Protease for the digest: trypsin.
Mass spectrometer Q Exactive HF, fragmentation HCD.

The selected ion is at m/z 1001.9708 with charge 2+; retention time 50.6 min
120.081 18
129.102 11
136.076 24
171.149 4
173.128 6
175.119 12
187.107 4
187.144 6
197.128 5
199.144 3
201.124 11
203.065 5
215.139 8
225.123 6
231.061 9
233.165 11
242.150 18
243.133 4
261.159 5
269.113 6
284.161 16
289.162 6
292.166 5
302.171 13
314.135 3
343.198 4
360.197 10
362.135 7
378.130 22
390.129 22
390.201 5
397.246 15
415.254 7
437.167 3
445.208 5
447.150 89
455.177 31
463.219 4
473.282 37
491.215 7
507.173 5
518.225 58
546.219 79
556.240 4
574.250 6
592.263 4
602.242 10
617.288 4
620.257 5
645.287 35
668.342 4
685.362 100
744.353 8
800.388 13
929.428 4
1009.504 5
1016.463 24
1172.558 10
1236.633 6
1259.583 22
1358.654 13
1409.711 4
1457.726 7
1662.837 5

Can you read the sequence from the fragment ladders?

For precursor m/z 1001.9708 and charge 2+: neutral mass 2001.927 Da.

y series, read from the C-terminus, beginning at water plus a proton (19.018):
y1 175.119: +156.101 = R
y2 289.162: +114.043 = N
y3 360.197: +71.035 = A
y4 473.282: +113.085 = L/I
y6 685.362: +212.080 = tentatively D + P, order unknown
y7 800.388: +115.026 = D
y8 929.428: +129.040 = E
y9 1016.463: +87.035 = S
y(n) 1172.558: +156.095 = tentatively R, or G + V, order unknown
y(n) 1259.583: +87.025 = S
y(n) 1358.654: +99.071 = V
y(n) 1457.726: +99.072 = V
Final y -> MH+: 545.21 = a gap of unknown composition

b series from the N-terminal end, starting value H+ (1.007):
b(n) 390.129: +389.122 = a gap of unknown composition
b(n) 447.150: +57.021 = G
b(n) 546.219: +99.069 = V
b(n) 645.287: +99.068 = V
b(n) 744.353: +99.066 = V

From these steps alone: [389.122 Da]GVVVS[156.095 Da]SED[212.080 Da]LANR. L is written for L/I.

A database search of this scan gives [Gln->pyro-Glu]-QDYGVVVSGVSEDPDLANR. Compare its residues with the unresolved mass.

Gap 389.122 -> [Gln->pyro-Glu]-QDY (389.122)
Gap 156.095 -> GV (156.090)
Gap 212.080 -> PD (212.080)
The whole peptide comes to 2001.928 Da, against 2001.927 measured.

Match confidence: very strong
Fragment ions: 685.362 y6; 447.150 b4; 546.219 b5; 518.225 a5; 473.282 y4; 645.287 b6; 1016.463 y9; 136.076 imm(Y); 1259.583 y12; 390.129 b3; 1358.654 y13; 800.388 y7; 175.119 y1; 1172.558 y11; 360.197 y3; 744.353 b7; 362.135 a3; 1457.726 y14; 289.162 y2; 929.428 y8; 171.149 internal VV-CO; 617.288 a6; 343.198 internal VVSG; 187.107 internal VS; 668.342 y6-NH3; 199.144 internal VV